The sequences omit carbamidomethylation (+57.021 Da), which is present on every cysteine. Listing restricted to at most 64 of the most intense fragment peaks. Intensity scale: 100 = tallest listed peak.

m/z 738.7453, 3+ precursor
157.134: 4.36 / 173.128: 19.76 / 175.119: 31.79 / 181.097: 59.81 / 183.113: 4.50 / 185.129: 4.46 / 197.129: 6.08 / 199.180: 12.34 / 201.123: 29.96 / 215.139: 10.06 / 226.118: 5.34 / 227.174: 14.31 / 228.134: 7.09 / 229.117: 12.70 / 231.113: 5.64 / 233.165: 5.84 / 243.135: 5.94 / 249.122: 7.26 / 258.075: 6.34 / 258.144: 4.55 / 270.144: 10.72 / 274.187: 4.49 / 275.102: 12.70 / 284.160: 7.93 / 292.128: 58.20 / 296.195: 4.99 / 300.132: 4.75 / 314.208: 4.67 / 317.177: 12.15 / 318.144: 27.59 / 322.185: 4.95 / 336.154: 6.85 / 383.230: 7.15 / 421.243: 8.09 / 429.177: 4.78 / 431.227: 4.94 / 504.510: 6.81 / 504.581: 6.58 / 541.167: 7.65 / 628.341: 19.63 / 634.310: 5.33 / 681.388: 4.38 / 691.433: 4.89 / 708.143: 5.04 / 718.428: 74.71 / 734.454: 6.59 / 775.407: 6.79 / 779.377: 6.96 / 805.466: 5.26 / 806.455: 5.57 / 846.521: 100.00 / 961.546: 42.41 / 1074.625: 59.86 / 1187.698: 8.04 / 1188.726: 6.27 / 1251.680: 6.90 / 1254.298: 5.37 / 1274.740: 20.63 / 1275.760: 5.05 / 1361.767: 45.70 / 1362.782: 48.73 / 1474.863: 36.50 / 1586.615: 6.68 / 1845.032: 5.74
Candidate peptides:
1. YQFTSIISSIIDKPVSLFR (likely)
Observed mass: 2213.214 Da
Fragment matches: 173.128 (int SI-CO), 175.119 (y1), 183.113 (int SI-H2O), 197.129 (int PV), 199.180 (int II-CO), 201.123 (int SI), 227.174 (int II), 229.117 (int ID), 231.113 (int FT-H2O), 249.122 (int FT), 275.102 (b2-NH3), 284.160 (int PVS), 292.128 (b2), 296.195 (int SII-H2O), 314.208 (int SII), 318.144 (int FTS-H2O), 322.185 (y2), 336.154 (int FTS), 681.388 (y12++), 718.428 (y6), 846.521 (y7), 961.546 (y8), 1074.625 (y9), 1187.698 (y10), 1274.740 (y11), 1361.767 (y12), 1474.863 (y13)

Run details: The analysed material came from Schistosoma mansoni. Experimental condition: material: male head; time: adult, 45 days after mouse infection; sex: male. Proteolysis: trypsin.